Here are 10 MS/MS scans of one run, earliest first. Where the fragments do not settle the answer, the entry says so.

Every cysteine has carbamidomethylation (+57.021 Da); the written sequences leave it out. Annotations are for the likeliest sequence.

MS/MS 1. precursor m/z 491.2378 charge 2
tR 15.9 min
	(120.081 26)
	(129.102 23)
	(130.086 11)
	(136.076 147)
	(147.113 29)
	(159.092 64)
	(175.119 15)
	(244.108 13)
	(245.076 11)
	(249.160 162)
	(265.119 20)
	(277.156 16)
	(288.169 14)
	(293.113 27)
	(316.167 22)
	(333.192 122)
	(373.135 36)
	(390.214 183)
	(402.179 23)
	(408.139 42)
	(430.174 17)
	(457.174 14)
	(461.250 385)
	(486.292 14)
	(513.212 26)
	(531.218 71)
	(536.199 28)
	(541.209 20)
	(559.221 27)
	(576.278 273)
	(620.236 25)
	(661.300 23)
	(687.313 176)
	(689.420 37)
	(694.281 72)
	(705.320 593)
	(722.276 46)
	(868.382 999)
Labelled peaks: 136.076 -> immonium Y, 175.119 -> y(1), 249.160 -> a(2), 265.119 -> int. YE-CO, 277.156 -> b(2), 293.113 -> int. YE, 576.278 -> y(6), 687.313 -> y(7)-H2O, 705.320 -> y(7), 868.382 -> y(8)
Possible sequences:
1. LYEEAGSGR	50%

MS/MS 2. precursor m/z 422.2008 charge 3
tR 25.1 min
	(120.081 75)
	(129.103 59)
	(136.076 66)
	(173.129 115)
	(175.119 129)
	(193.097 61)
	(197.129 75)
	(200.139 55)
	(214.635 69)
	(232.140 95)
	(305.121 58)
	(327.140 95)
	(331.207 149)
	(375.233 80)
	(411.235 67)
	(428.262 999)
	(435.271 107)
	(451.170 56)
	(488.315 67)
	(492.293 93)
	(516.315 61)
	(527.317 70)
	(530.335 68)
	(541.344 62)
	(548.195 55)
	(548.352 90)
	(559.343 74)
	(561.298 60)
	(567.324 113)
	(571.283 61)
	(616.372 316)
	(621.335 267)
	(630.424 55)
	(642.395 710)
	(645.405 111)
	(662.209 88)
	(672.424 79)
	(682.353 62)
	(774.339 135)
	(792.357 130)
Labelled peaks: no ion series assigned
Possible sequences: not identified

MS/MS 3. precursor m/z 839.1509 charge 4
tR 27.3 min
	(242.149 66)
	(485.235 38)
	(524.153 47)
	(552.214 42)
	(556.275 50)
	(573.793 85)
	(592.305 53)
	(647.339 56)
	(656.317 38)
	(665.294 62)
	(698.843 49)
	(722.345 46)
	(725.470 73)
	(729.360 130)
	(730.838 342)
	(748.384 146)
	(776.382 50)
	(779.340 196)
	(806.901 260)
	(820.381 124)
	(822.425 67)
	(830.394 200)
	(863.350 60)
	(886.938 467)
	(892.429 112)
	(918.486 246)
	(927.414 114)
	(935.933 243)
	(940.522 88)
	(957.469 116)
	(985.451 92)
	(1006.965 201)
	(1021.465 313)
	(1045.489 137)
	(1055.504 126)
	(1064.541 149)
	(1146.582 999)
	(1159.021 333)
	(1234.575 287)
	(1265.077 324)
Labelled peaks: 242.149 -> b(3), 592.305 -> y(5), 729.360 -> y(6), 927.414 -> y(8)-NH3, 1006.965 -> y(18)²⁺, 1045.489 -> y(9), 1265.077 -> y(24)²⁺
Possible sequences:
1. AAVVAAEAAAAAAATMHTNTNTNANTNTHTTNTR	60%

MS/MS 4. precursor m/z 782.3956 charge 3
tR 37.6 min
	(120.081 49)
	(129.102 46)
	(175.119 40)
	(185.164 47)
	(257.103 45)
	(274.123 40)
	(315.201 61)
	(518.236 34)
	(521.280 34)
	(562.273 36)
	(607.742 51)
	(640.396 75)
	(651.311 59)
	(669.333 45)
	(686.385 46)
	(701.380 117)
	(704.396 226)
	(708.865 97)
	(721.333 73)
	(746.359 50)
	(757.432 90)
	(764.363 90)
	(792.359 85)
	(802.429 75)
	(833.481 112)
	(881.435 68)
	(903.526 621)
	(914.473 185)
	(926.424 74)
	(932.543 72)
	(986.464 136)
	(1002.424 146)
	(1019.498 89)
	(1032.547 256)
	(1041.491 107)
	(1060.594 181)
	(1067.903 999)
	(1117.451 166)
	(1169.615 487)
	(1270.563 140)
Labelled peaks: no ion series assigned
Possible sequences: no peptide assigned

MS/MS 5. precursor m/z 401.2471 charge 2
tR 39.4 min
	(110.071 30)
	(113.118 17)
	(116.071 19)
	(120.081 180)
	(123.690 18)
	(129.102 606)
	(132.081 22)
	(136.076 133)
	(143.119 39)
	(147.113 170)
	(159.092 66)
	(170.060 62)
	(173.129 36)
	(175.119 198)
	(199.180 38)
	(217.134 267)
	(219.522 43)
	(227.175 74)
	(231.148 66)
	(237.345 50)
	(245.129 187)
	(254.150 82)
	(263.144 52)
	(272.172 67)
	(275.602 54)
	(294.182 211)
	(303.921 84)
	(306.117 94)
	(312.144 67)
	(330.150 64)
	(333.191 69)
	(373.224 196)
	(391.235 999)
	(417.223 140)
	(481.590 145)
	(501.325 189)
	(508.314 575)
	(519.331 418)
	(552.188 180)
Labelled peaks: no ion series assigned
Possible sequences: none found

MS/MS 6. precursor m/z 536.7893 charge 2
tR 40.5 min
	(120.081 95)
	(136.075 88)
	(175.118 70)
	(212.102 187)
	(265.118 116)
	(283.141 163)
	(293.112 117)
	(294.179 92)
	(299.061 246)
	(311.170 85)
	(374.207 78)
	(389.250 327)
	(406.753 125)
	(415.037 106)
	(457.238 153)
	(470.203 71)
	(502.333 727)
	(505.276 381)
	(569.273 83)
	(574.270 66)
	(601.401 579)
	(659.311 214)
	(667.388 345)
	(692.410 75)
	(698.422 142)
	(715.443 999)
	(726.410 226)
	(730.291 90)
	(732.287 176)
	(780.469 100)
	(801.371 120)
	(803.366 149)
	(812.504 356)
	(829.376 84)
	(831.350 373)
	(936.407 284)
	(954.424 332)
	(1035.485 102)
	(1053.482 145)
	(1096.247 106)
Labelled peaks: 120.081 -> immonium F, 136.075 -> immonium Y, 265.118 -> a(2), 293.112 -> b(2), 294.179 -> y(2), 457.238 -> y(3), 667.388 -> y(5), 780.469 -> y(6)
Possible sequences:
1. YEIPIYFK	50%

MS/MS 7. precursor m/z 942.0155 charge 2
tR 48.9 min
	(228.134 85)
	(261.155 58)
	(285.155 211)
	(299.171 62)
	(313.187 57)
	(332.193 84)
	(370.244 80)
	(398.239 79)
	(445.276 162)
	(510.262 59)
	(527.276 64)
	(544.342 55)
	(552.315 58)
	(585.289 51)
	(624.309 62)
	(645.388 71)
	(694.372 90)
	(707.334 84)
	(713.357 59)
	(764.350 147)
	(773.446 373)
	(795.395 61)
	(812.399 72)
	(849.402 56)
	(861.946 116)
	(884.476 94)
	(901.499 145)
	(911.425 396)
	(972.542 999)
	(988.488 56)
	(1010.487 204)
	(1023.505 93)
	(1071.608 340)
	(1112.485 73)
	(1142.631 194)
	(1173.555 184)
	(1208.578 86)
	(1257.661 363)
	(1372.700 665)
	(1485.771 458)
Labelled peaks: no ion series assigned
Possible sequences: no confident match

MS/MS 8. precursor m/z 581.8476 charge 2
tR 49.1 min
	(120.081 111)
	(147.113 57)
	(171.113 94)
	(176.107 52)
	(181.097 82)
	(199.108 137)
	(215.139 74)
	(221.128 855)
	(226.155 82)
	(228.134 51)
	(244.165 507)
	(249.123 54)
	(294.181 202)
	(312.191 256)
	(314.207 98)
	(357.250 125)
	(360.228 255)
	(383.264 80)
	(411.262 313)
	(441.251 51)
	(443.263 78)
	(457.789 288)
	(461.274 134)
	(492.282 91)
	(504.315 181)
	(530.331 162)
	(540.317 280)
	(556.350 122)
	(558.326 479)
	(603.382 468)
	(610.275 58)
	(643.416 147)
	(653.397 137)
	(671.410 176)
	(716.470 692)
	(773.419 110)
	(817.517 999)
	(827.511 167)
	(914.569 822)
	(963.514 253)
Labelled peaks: 120.081 -> immonium F, 147.113 -> y(1), 226.155 -> y(2)-H2O, 244.165 -> y(2), 530.331 -> b(5), 643.416 -> b(6)
Possible sequences:
1. VGLFLLFEPK	60%

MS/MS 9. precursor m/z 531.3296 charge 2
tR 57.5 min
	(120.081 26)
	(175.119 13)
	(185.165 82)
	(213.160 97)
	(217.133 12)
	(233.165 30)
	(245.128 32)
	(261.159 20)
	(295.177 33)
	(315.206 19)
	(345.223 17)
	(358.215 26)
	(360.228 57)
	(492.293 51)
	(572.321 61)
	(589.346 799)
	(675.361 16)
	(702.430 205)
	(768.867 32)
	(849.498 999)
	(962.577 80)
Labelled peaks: 120.081 -> immonium F, 175.119 -> y(1), 185.165 -> a(2), 213.160 -> b(2), 345.223 -> y(3), 849.498 -> y(8), 962.577 -> y(9)
Possible sequences:
1. VLTFAGKAVR	30%
2. VLFTAGKAVR	30%
The order of two neighbouring residues is in doubt.

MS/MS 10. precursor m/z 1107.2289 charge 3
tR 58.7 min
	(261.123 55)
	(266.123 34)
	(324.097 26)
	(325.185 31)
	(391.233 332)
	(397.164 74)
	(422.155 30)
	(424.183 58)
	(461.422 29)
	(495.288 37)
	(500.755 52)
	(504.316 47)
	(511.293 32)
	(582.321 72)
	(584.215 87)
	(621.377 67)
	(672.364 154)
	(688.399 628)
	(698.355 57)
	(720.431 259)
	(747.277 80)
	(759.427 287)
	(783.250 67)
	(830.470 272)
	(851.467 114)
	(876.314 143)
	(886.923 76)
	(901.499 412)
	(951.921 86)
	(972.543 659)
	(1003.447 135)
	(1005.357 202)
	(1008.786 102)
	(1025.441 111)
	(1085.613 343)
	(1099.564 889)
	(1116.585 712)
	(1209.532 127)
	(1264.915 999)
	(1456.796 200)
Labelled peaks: no ion series assigned
Possible sequences: unidentified

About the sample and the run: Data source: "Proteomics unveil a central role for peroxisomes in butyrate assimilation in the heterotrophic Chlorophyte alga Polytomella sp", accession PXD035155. Origin (species): Polytomella sp. SAG 198.80. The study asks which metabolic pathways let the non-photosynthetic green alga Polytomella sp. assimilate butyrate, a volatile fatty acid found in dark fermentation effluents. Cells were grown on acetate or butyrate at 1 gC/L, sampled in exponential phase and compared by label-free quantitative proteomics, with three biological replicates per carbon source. The proteins underwent trypsin digestion. Recorded on Q Exactive HF.